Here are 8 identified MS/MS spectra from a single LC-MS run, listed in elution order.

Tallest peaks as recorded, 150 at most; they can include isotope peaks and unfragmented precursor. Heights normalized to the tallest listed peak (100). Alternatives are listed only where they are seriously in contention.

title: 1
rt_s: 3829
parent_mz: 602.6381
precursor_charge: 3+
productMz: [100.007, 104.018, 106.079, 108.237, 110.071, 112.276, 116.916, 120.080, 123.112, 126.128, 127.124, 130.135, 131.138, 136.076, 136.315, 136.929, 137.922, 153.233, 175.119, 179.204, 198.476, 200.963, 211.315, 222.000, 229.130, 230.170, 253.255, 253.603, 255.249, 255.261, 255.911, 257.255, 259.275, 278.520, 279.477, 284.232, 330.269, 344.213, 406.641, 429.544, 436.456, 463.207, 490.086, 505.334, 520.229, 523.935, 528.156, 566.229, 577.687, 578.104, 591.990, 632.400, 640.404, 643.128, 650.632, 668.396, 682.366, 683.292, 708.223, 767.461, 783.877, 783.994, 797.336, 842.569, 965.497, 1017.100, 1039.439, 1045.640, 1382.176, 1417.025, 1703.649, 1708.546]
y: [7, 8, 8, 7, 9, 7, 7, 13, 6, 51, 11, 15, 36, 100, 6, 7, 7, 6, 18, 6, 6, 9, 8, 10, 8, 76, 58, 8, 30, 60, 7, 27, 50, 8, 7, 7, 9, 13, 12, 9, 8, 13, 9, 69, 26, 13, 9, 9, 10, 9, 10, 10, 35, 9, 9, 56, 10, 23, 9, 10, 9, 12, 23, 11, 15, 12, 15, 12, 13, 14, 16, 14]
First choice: K(+229.16)FYVNQNYGGC(+57.02)AR
Confidence: confident, 98%
Theoretical neutral mass: 1804.8882 Da | Matched intensity: 47% | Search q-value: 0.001 | From protein: Uncharacterized protein (MGAL_10B020783, A0A8B6FSK2)
Peak assignments: 120.080 = F immonium, 126.128 = reporter ion, 127.124 = reporter ion, 130.135 = reporter ion, 131.138 = reporter ion, 136.076 = Y immonium, 175.119 = y1, 229.130 = y2-17, 230.170 = tag ion, 330.269 = a1, 463.207 = y4, 505.334 = b2, 520.229 = y5, 640.404 = a3, 668.396 = b3, 683.292 = y6, 767.461 = b4, 797.336 = y7, 1039.439 = y9

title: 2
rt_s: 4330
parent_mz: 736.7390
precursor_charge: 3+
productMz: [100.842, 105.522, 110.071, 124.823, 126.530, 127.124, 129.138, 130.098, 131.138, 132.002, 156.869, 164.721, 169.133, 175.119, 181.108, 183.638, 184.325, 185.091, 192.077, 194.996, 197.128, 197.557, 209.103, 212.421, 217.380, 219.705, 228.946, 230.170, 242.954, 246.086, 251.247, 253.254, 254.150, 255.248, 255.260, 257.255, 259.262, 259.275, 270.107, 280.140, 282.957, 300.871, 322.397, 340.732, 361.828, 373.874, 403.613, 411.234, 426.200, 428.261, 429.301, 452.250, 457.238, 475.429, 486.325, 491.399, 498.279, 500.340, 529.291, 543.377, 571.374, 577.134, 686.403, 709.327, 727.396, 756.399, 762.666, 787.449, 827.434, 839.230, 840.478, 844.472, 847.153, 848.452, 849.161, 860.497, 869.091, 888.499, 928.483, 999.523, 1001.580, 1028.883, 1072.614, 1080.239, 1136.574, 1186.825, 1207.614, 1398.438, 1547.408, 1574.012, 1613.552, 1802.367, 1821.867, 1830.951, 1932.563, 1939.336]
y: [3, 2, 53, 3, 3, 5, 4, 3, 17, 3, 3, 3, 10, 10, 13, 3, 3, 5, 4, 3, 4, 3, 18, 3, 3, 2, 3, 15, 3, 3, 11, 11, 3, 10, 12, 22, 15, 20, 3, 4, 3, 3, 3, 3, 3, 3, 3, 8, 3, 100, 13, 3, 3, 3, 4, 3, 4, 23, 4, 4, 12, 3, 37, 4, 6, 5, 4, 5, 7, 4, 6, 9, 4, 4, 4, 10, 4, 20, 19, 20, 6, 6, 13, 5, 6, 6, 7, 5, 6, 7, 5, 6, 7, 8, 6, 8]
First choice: K(+229.16)AAADTTLAHATANVDPVGR
Confidence: confident, 99%
Theoretical neutral mass: 2207.1861 Da | Matched intensity: 58% | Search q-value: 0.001 | From protein: Uncharacterized protein (MGAL_10B069529, A0A8B6HE35)
Peak assignments: 110.071 = H immonium, 127.124 = reporter ion, 129.138 = reporter ion, 131.138 = reporter ion, 169.133 = internal-PV-28, 175.119 = y1, 181.108 = internal-AH-28, 197.128 = internal-PV, 209.103 = internal-AH, 230.170 = tag ion, 254.150 = internal-PVG, 280.140 = internal-AHA, 411.234 = y4-17, 426.200 = internal-NVDP, 428.261 = y4, 429.301 = b2, 500.340 = b3, 543.377 = a4, 571.374 = b4, 686.403 = b5, 756.399 = y7, 787.449 = b6, 827.434 = y8, 860.497 = a7, 888.499 = b7, 928.483 = y9, 999.523 = y10, 1001.580 = b8, 1072.614 = b9, 1136.574 = y11, 1207.614 = y12

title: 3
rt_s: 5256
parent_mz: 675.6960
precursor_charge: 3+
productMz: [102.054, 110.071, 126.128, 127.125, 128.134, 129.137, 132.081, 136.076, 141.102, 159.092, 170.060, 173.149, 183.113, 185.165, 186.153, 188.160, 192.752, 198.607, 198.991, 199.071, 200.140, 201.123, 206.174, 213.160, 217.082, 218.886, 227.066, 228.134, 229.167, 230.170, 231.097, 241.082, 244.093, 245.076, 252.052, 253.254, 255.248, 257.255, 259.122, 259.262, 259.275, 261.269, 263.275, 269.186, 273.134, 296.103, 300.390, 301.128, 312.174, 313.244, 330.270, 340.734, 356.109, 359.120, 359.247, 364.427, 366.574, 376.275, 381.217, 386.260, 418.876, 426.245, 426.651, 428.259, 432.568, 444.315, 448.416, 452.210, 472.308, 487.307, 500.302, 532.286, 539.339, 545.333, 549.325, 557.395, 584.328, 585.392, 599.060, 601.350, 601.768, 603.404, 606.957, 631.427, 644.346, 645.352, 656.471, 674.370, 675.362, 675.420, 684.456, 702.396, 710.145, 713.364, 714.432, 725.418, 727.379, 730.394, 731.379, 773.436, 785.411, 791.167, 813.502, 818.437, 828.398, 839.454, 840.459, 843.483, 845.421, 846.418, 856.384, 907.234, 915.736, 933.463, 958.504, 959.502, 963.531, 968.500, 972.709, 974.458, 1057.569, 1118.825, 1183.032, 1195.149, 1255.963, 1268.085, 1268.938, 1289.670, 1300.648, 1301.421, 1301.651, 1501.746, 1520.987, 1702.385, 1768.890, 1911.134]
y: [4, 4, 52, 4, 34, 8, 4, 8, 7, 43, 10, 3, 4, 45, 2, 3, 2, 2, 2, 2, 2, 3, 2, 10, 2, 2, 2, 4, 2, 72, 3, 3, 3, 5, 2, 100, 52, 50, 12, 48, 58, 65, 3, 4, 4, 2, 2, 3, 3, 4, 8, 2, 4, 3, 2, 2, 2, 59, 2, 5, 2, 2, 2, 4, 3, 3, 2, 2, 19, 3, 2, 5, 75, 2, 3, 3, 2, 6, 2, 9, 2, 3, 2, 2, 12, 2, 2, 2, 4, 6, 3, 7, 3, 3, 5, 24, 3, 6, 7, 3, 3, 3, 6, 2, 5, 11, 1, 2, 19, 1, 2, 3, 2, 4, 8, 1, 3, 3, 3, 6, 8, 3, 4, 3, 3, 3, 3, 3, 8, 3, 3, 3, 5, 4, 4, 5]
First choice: VINK(+229.16)EEDENWYK(+229.16)
Confidence: confident, 99%
Theoretical neutral mass: 2024.0621 Da | Matched intensity: 41% | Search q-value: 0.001 | From protein: Growth factor receptor-binding protein 2 (MGAL_10B069296, A0A8B6FJI3)
Peak assignments: 102.054 = E immonium, 126.128 = reporter ion, 127.125 = reporter ion, 128.134 = reporter ion, 129.137 = reporter ion, 136.076 = Y immonium, 159.092 = W immonium, 185.165 = a2, 213.160 = b2, 230.170 = tag ion, 359.120 = internal-DEN, 359.247 = y1-17, 376.275 = y1, 539.339 = y2, 585.392 = internal-INK(+229.16), 601.350 = internal-NK(+229.16)E, 684.456 = b4, 714.432 = internal-INK(+229.16)E, 725.418 = y3, 730.394 = internal-NK(+229.16)EE, 731.379 = internal-K(+229.16)EED, 813.502 = b5, 839.454 = y4, 840.459 = y4 13C, 968.500 = y5, 1057.569 = b7, 1300.648 = b9, 1301.651 = b9 13C

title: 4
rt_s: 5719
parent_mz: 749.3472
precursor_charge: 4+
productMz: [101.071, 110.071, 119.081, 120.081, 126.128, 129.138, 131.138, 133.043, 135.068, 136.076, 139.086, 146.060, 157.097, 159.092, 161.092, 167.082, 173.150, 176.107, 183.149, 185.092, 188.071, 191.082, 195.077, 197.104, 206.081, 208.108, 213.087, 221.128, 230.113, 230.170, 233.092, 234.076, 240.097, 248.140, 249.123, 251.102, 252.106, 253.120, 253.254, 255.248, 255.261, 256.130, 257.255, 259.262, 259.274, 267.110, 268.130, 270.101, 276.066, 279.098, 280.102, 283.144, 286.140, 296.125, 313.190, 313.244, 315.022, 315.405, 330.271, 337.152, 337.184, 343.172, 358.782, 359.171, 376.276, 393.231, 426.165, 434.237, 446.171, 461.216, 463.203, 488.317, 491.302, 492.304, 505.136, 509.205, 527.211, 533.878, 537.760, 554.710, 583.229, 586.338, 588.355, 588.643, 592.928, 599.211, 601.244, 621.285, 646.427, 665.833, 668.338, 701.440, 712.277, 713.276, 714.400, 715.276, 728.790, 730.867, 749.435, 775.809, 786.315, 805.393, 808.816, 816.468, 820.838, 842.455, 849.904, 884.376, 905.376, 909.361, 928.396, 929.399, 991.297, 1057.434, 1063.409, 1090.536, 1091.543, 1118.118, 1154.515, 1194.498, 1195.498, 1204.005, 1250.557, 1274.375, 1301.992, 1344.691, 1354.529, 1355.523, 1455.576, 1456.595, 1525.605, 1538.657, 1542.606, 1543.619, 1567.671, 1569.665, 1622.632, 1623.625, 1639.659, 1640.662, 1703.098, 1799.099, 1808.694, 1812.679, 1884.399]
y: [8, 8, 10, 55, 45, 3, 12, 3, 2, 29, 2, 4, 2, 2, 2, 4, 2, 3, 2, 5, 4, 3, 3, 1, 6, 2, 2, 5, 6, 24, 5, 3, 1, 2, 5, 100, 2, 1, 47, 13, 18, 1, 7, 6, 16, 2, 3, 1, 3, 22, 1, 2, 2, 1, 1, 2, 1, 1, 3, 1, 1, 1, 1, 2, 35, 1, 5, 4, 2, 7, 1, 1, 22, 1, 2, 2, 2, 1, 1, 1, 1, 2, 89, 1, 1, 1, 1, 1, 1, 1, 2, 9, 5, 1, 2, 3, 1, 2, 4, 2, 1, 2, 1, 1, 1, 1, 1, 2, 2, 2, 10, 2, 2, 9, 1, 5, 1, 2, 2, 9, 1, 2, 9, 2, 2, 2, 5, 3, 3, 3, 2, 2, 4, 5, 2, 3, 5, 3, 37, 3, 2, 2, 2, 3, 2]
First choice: DYFTQPSTC(+57.02)HEGRPIDC(+57.02)NDIPDK(+229.16)
Confidence: probable, 90%
Theoretical neutral mass: 2993.3487 Da | Matched intensity: 58% | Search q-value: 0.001
Peak assignments: 101.071 = Q immonium, 110.071 = H immonium, 120.081 = F immonium, 126.128 = reporter ion, 129.138 = reporter ion, 131.138 = reporter ion, 133.043 = C(cam) immonium, 136.076 = Y immonium, 157.097 = internal-PS-28, 167.082 = internal-PS-18, 185.092 = internal-PS, 213.087 = internal-PD, 221.128 = internal-FT-28, 230.113 = internal-TQ, 230.170 = tag ion, 249.123 = internal-FT, 251.102 = a2, 252.106 = a2 13C, 267.110 = internal-HE, 268.130 = internal-PST-18, 276.066 = internal-DC(+57.02), 279.098 = b2, 280.102 = b2 13C, 286.140 = internal-PST, 343.172 = internal-EGR, 376.276 = y1, 426.165 = b3, 446.171 = internal-PSTC(+57.02), 491.302 = y2, 492.304 = y2 13C, 505.136 = internal-DC(+57.02)ND, 509.205 = b4-18, 527.211 = b4, 583.229 = internal-PSTC(+57.02)H, 588.355 = y3, 701.440 = y4, 712.277 = b12(2+), 816.468 = y5, 1090.536 = y7, 1091.543 = y7 13C, 1204.005 = b20(2+)

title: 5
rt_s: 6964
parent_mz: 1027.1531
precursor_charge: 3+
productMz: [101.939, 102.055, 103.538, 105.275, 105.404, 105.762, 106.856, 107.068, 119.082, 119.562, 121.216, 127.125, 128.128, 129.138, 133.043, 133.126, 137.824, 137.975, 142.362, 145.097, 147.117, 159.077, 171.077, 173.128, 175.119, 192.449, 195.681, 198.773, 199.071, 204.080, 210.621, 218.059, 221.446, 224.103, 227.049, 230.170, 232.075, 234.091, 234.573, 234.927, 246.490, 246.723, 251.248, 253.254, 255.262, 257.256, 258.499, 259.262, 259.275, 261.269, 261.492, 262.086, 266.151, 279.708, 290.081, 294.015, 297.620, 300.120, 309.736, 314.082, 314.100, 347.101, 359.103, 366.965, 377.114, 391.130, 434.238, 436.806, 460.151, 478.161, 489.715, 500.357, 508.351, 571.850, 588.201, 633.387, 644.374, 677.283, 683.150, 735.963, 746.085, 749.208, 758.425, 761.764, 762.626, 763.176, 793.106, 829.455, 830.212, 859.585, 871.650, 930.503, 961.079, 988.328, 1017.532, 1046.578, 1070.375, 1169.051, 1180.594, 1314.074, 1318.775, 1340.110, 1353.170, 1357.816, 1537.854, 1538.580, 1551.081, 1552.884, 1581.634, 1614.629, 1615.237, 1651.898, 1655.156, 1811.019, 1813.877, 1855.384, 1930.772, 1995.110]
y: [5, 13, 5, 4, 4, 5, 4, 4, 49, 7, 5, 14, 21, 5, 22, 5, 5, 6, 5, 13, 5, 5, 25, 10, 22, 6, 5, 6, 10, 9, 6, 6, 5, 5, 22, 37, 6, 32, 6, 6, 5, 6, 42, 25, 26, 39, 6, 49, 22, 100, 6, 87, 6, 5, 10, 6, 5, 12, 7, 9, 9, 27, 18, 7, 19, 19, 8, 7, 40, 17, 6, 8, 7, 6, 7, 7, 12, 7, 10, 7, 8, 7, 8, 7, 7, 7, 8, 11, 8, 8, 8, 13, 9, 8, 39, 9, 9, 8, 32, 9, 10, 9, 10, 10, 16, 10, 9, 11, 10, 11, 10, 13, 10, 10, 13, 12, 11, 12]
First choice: TC(+57.02)ESIC(+57.02)ADATSTMNK(+229.16)YSTAGGPLSTAR
Confidence: confident, 99%
Theoretical neutral mass: 3078.4259 Da | Matched intensity: 35% | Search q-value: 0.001
Peak assignments: 102.055 = E immonium, 127.125 = reporter ion, 128.128 = reporter ion, 129.138 = reporter ion, 133.043 = C(cam) immonium, 175.119 = y1, 230.170 = tag ion, 234.091 = a2, 262.086 = b2, 347.101 = internal-C(+57.02)AD, 359.103 = internal-C(+57.02)ES-18, 377.114 = internal-C(+57.02)ES, 391.130 = b3, 434.238 = y4, 460.151 = b4-18, 478.161 = b4, 644.374 = y6, 758.425 = y8, 829.455 = y9, 930.503 = y10, 1017.532 = y11, 1180.594 = y12, 1537.854 = y13, 1651.898 = y14

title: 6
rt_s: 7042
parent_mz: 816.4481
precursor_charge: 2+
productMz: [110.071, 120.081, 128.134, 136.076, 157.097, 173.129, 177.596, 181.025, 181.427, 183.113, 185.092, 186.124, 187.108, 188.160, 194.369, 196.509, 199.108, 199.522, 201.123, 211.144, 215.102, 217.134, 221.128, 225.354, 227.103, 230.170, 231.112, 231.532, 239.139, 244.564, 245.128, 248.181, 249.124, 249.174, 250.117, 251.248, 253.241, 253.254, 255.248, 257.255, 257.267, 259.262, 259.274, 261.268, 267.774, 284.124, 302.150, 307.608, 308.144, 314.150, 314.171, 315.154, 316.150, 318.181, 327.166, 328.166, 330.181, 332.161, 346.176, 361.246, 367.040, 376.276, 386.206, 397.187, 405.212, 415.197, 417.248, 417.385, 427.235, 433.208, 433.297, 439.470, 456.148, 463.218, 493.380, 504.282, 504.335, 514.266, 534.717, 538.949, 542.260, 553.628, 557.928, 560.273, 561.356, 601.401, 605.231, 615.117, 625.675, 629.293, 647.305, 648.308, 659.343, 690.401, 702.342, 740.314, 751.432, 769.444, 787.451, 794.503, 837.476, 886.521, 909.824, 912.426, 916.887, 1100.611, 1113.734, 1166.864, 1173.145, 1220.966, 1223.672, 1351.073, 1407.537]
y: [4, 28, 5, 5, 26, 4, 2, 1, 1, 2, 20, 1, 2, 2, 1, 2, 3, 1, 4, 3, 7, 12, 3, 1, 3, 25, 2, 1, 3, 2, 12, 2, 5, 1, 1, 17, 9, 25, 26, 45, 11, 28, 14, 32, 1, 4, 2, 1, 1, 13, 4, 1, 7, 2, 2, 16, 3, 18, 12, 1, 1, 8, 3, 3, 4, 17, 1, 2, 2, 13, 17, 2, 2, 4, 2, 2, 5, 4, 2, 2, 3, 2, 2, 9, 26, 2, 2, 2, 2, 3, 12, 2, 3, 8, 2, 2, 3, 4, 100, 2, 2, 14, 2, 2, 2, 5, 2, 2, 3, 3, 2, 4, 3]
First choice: SPFTVDVVPEGAGK(+229.16)
Confidence: confident, 99%
Theoretical neutral mass: 1630.8769 Da | Matched intensity: 60% | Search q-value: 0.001 | From protein: Calponin-homology (CH) domain-containing protein (MGAL_10B092334B, A0A8B6CEG0)
Peak assignments: 120.081 = F immonium, 128.134 = reporter ion, 157.097 = a2, 173.129 = internal-TV-28, 183.113 = internal-TV-18, 185.092 = b2, 187.108 = internal-VD-28, 199.108 = internal-PE-28, 201.123 = internal-TV, 215.102 = internal-VD, 217.134 = internal-PF-28, 221.128 = internal-FT-28, 227.103 = internal-PE, 230.170 = tag ion, 231.112 = internal-FT-18, 245.128 = internal-PF, 249.124 = internal-FT, 284.124 = internal-PEG, 314.150 = b3-18, 314.171 = internal-VDV, 315.154 = b3-18 13C, 316.150 = internal-TVD, 328.166 = internal-PFT-18, 332.161 = b3, 346.176 = internal-PFT, 376.276 = y1, 405.212 = a4, 415.197 = b4-18, 433.208 = b4, 433.297 = y2, 463.218 = internal-FTVD, 504.335 = y3, 514.266 = b5-18, 560.273 = internal-PFTVD, 561.356 = y4, 629.293 = b6-18, 647.305 = b6, 648.308 = b6 13C, 659.343 = internal-PFTVDV, 690.401 = y5, 769.444 = y6-18, 787.451 = y6, 886.521 = y7, 1100.611 = y9

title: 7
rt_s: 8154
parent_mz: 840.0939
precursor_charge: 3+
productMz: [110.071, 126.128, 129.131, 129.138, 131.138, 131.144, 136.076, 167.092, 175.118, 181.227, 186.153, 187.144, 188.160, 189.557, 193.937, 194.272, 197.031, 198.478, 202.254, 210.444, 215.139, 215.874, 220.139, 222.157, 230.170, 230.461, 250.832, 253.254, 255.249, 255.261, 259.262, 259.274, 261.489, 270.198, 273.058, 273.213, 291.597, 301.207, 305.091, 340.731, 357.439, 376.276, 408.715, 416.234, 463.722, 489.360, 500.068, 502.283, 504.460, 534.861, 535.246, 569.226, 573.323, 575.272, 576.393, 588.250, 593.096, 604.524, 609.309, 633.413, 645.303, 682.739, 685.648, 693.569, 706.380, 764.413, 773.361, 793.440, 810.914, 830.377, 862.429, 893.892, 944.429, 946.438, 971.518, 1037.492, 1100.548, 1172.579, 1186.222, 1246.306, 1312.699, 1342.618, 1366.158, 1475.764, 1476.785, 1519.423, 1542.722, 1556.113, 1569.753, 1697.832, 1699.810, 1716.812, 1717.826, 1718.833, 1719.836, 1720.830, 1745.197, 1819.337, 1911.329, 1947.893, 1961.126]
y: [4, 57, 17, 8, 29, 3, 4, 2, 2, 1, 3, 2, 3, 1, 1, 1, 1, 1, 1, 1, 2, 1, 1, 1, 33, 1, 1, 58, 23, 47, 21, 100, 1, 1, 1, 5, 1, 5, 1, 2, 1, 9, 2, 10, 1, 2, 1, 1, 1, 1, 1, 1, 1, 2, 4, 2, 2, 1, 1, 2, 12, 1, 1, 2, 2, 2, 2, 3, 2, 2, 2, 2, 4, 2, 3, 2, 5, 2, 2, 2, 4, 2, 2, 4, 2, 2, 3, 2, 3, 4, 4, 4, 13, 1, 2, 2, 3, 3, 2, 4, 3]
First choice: (+229.16)-ADNDQGNVYLVEGVC(+57.02)GSLK(+229.16), carrying a sodium ion in place of a proton (+21.982 Da) at an undetermined site
Confidence: probable, 90%
Peak assignments: 126.128 = reporter ion, 129.131 = reporter ion, 129.138 = reporter ion, 131.138 = reporter ion, 131.144 = reporter ion, 136.076 = Y immonium, 230.170 = tag ion, 273.213 = a1, 301.207 = b1, 376.276 = y1, 416.234 = b2, 489.360 = y2, 502.283 = a3, 576.393 = y3, 633.413 = y4, 645.303 = b4, 773.361 = b5, 793.440 = y5, 830.377 = b6, 944.429 = b7, 1100.548 = y8, 1312.699 = y10, 1475.764 = y11, 1569.753 = b12

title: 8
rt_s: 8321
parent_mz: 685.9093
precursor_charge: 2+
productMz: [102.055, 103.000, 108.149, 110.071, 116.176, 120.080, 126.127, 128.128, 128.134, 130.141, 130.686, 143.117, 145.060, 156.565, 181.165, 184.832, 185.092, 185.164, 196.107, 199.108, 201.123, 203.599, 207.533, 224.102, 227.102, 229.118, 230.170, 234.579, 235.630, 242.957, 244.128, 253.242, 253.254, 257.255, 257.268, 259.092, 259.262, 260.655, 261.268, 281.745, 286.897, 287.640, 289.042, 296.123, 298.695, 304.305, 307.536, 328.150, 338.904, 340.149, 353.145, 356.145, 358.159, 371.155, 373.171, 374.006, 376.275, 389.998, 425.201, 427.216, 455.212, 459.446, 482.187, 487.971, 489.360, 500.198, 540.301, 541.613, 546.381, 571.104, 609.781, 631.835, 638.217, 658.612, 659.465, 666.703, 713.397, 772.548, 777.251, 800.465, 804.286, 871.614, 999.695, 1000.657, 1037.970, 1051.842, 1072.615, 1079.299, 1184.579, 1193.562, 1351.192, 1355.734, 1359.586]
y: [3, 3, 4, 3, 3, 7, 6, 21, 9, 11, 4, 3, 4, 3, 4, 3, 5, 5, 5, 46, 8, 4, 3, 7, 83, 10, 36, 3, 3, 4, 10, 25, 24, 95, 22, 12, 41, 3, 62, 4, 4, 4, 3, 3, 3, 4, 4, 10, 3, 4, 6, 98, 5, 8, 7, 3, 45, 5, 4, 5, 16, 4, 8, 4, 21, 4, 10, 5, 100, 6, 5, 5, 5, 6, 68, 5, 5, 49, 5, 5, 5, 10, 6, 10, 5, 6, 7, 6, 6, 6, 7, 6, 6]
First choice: GSPEEVLLGLK(+229.16)
Confidence: confident, 99%
Theoretical neutral mass: 1369.8020 Da | Matched intensity: 44% | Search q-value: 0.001 | From protein: Transglutaminase-like domain-containing protein (MGAL_10B086807, A0A8B6H439)
Peak assignments: 102.055 = E immonium, 126.127 = reporter ion, 128.128 = reporter ion, 128.134 = reporter ion, 130.141 = reporter ion, 145.060 = b2, 224.102 = b3-18, 230.170 = tag ion, 340.149 = internal-EEV-18, 353.145 = b4-18, 356.145 = internal-PEE, 358.159 = internal-EEV, 371.155 = b4, 376.275 = y1, 455.212 = internal-PEEV, 482.187 = b5-18, 489.360 = y2, 500.198 = b5, 546.381 = y3, 659.465 = y4, 772.548 = y5, 871.614 = y6, 1000.657 = y7

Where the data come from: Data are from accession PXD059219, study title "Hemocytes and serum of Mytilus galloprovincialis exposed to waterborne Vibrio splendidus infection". The sample comes from Mytilus galloprovincialis. Hemolymph pools centrifuged into hemocytes and serum; urea/thiourea/CHAPS lysis, acetone precipitation, TCEP/IAA, trypsin digestion; TMT-10plex labelling (5 control, 5 infected), high-pH reversed-phase fractionation into 8 fractions; nanoLC-MS/MS on LTQ-Orbitrap Elite. Sample conditions: run type: fraction series; material: hemocytes; tmt mix: 5 control and 5 Vibrio splendidus infected pools; fraction: high pH fraction 4. Proteins were subjected to digestion with trypsin. Data were collected on LTQ Orbitrap Elite.